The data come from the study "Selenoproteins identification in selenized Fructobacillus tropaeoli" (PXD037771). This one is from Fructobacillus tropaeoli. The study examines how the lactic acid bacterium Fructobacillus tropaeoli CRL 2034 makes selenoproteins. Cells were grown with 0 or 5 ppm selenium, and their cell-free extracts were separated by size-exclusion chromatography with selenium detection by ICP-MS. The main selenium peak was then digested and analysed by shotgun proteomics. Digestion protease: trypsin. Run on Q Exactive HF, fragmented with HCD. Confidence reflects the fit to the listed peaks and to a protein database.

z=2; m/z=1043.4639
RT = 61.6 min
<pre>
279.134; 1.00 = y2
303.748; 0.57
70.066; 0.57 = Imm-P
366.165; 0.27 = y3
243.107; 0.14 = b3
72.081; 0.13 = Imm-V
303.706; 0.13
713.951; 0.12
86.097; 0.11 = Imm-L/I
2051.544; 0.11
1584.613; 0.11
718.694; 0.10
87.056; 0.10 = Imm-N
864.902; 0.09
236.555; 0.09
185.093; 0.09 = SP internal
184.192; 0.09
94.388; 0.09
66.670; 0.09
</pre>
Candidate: GANLMQAYDNEVGAGTQSPY (60%)